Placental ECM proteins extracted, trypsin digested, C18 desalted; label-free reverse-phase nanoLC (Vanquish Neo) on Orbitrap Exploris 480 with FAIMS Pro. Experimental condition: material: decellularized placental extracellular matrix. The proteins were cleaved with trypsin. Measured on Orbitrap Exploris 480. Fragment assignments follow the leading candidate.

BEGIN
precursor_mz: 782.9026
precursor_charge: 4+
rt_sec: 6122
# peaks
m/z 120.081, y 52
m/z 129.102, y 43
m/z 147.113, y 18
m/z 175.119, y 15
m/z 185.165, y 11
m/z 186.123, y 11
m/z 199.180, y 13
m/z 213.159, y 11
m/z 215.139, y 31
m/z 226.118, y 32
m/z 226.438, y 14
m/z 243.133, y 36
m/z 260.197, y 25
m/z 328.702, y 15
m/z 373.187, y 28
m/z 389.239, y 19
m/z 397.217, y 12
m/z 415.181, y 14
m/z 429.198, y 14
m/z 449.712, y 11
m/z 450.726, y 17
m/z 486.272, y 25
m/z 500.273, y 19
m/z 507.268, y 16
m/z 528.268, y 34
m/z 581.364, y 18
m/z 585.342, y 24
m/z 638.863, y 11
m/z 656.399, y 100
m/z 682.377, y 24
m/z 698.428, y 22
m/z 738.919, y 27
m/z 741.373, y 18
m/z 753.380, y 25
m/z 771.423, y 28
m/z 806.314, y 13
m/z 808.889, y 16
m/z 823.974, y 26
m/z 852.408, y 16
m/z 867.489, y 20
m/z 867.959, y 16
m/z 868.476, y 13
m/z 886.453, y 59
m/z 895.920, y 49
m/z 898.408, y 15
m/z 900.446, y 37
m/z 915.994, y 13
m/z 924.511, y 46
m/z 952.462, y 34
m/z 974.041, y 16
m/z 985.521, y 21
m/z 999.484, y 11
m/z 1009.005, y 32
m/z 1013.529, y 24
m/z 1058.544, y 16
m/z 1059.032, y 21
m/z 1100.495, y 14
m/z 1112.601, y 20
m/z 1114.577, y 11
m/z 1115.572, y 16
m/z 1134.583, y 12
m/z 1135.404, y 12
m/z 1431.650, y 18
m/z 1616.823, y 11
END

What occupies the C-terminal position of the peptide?
Lysine, i.e. K.

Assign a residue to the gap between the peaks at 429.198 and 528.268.
Taking the difference yields 99.070, in agreement with valine (V), residue mass 99.068.

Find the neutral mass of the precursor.
3127.581 Da, i.e. (m/z − 1.00728) × 4.

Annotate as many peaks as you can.
147.113 is y1 +K, 260.197 is y2 +L, 389.239 is y3 +E, 656.399 is y6 +PAV, 328.702 is y6^2+, 771.423 is y7 +D, 886.453 is y8 +D, 985.521 is y9 +V, 1114.577 is y10 +E, 1431.650 is y13 +SDD, 808.889 is y15^2+ +GK, 852.408 is y16^2+ +S, 895.920 is y17^2+ +S, 952.462 is y18^2+ +I, 1009.005 is y19^2+ +L, 1058.544 is y20^2+ +V, 243.133 is b2 +IE, 429.198 is b4 +EG, 528.268 is b5 +V, 753.380 is b7 +PQ, 900.446 is b8 +F, 1013.529 is b9 +L, 1112.601 is b10 +V, 129.102 is y1-18, 215.139 is a2, 500.273 is a5, 185.165 is int(LV-28), 186.123 is int(GK), 213.159 is int(LV), 226.118 is int(PQ), 373.187 is int(PQF), 415.181 is int(EEGV), 486.272 is int(PQFL), 585.342 is int(PQFLV), 698.428 is int(PQFLVL), 120.081 is imm(F)

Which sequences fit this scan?
IEEGVPQFLVLISSGKSDDEVDDPAVELK
Assignment confidence: very strong

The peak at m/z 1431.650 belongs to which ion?
m/z: 1431.650 | Ion: y13 | Description: the last 13 residues (SDDEVDDPAVELK), charge 1+

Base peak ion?
m/z 656.399 is due to y6, that is, the last 6 residues (PAVELK), charge 1+.

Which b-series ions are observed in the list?
b2, b4, b5, b7, b8, b9 and b10.

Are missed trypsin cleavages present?
1 left uncut: after K16.